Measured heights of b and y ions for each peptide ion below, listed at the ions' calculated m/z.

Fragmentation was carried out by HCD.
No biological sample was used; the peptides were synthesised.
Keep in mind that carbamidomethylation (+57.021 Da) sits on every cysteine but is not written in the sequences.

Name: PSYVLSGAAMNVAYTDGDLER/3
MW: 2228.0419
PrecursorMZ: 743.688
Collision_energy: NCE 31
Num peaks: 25
175.119 100 y1
185.092 27 b2
209.126 1 y3++
304.162 8 y2
348.155 27 b3
417.246 32 y3
447.224 33 b4
560.308 19 b5
569.772 11 y10++
589.294 57 y5
704.321 57 y6
763.351 1 y14++
775.398 30 b8
805.369 68 y7
835.378 5 y16++
846.436 25 b9
941.454 2 y18++
968.432 52 y8
977.476 12 b10
1039.469 56 y9
1066.502 2 y20++
1091.519 12 b11
1138.537 5 y10
1252.580 5 y11
1261.625 9 b13

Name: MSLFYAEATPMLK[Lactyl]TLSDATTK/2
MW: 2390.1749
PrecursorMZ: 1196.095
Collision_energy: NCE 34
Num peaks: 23
147.113 6 y1
219.080 20 b2
248.160 13 y2
332.164 34 b3
349.208 11 y3
420.245 20 y4
479.232 10 b4
535.272 13 y5
622.304 35 y6
642.296 5 b5
735.388 23 y7
836.436 42 y8
1030.516 3 y18++
1036.552 30 y9
1130.574 4 y20++
1149.636 17 y10
1280.677 7 y11
1377.729 100 y12
1478.777 25 y13
1549.814 19 y14
1678.857 14 y15
1749.894 11 y16
1912.957 4 y17

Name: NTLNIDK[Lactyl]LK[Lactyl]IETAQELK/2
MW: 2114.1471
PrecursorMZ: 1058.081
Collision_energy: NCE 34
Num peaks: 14
147.113 23 y1
216.098 100 b2
260.197 32 y2
329.182 49 b3
443.225 31 b4
517.298 21 y4
556.309 13 b5
588.335 25 y5
689.383 27 y6
818.425 39 y7
931.509 30 y8
1131.626 35 y9
1244.710 16 y10
1444.826 15 y11

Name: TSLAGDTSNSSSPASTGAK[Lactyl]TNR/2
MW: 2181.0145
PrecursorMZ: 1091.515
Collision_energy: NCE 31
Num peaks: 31
175.119 18 y1
189.087 7 b2
289.162 10 y2
302.171 14 b3
373.208 19 b4
390.210 21 y3
545.257 12 b6
590.326 19 y4
646.304 7 b7
718.384 28 y6
725.350 1 y14++
733.336 1 b8
819.390 2 y16++
819.432 11 y7
847.379 5 b9
905.414 3 y18++
906.464 26 y8
934.411 10 b10
977.501 11 y9
997.475 5 y20++
1074.554 100 y10
1108.475 7 b12
1161.586 30 y11
1248.618 34 y12
1335.650 29 y13
1449.693 10 y14
1536.725 14 y15
1637.773 18 y16
1752.799 1 y17
1792.820 1 b19
1809.821 7 y18

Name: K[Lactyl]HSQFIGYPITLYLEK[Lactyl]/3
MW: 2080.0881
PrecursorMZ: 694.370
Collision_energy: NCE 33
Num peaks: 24
110.071 30 y1++
277.140 3 b4++
338.182 33 b2
348.177 18 y2
350.674 3 b5++
425.214 6 b3
435.727 6 b7++
461.261 19 y3
517.259 2 b8++
524.800 29 y8++
553.273 23 b4
606.332 4 y9++
624.324 27 y4
700.341 54 b5
737.408 21 y5
813.425 16 b6
838.456 77 y6
870.447 93 b7
872.464 10 y14++
951.540 29 y7
1033.510 42 b8
1048.593 100 y8
1211.656 4 y9
1268.677 11 y10

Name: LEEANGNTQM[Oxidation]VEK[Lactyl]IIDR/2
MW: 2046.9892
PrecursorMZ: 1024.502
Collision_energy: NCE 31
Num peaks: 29
175.119 81 y1
243.134 87 b2
290.146 84 y2
372.177 15 b3
403.230 100 y3
443.214 12 b4
516.314 80 y4
557.257 10 b5
614.278 11 b6
716.430 28 y5
728.321 5 b7
746.377 6 y12++
803.399 7 y13++
829.369 12 b8
838.917 21 y14++
845.473 39 y6
944.541 41 y7
957.427 5 b9
1091.577 16 y8
1104.463 3 b10
1219.635 27 y9
1320.683 27 y10
1434.726 39 y11
1491.747 28 y12
1532.690 1 b13
1605.790 39 y13
1645.774 14 b14
1805.870 10 y15
1873.885 6 b16

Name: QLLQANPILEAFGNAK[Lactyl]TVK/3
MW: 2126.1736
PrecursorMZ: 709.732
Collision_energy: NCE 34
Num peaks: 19
147.113 19 y1
242.150 28 b2
246.181 7 y2
347.229 20 y3
355.234 10 b3
468.761 5 y8++
483.293 8 b4
547.345 24 y4
554.330 5 b5
618.382 14 y5
625.343 4 y11++
668.373 100 b6
732.425 20 y6
765.425 11 b7
789.446 91 y7
936.515 68 y8
1007.552 46 y9
1136.595 43 y10
1249.679 44 y11

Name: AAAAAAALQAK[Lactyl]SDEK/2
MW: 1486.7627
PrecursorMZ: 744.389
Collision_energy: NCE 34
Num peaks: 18
143.081 45 b2
147.113 39 y1
214.119 100 b3
276.155 16 y2
285.156 80 b4
356.193 57 b5
427.230 38 b6
478.214 34 y4
498.267 20 b7
678.330 33 y5
739.410 10 b9
749.368 44 y6
877.426 29 y7
990.510 57 y8
1061.547 58 y9
1132.584 51 y10
1203.622 19 y11
1274.659 9 y12

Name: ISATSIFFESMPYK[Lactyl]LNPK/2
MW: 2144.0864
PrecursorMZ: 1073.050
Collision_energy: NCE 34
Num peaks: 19
147.113 11 y1
201.123 26 b2
244.166 38 y2
272.160 6 b3
358.208 42 y3
373.208 8 b4
460.240 11 b5
471.293 26 y4
573.324 4 b6
671.409 18 y5
834.472 5 y6
931.525 100 y7
1062.565 18 y8
1149.597 29 y9
1278.640 24 y10
1425.708 31 y11
1572.777 31 y12
1685.861 4 y13
1772.893 3 y14

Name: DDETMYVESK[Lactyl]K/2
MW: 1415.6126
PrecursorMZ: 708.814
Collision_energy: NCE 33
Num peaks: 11
147.113 29 y1
231.061 64 b2
347.229 24 y2
360.104 29 b3
434.261 55 y3
461.151 21 b4
563.304 59 y4
662.372 61 y5
825.435 100 y6
956.476 54 y7
1057.523 48 y8